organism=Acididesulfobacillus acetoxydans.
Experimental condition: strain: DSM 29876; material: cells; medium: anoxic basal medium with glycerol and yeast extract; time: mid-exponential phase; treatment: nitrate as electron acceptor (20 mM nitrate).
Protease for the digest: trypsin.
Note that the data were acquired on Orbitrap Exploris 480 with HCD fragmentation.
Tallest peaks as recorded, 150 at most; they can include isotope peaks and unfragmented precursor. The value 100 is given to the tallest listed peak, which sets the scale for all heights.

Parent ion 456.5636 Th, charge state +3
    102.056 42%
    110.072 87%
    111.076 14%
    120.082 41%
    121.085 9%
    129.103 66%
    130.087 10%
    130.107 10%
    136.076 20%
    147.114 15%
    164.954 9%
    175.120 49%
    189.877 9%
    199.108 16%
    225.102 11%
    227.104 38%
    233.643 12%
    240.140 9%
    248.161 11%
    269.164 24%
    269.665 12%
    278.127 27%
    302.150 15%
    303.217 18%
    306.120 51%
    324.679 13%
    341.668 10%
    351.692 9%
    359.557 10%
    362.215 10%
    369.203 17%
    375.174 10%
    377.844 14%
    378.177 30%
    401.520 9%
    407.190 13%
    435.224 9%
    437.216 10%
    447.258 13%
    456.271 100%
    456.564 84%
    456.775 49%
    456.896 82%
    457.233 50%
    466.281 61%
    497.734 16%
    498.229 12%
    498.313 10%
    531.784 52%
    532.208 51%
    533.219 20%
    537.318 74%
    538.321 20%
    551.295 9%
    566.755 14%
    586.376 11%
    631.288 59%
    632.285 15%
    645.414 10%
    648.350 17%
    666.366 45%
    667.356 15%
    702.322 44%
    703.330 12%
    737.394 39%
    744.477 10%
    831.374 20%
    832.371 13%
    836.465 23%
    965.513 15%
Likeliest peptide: (-18.01)-EGHPEVAEAYKR (confidence 75%)
Marked peaks: 175.120 = y1, 303.217 = y2, 466.281 = y3, 233.643 = y3++, 537.318 = y4, 269.164 = y4++, 666.366 = y5, 737.394 = y6, 369.203 = y6++, 836.465 = y7, 965.513 = y8, 531.784 = y9++, 306.120 = b3, 532.208 = b5, 631.288 = b6, 702.322 = b7, 831.374 = b8, 648.350 = y5-H2O, 324.679 = y5-H2O++, 407.190 = b8-H2O++, 278.127 = a3, 456.564 = p+++, 199.108 = internal-PE-CO, 227.104 = internal-PE, 102.056 = imm E, 110.072 = imm H, 136.076 = imm Y, 111.076 = imm H isotope, 269.665 = y4++ isotope, 456.896 = p+++ isotope, 457.233 = p+++ 2nd isotope, 538.321 = y4 isotope, 703.330 = b7 isotope, 832.371 = b8 isotope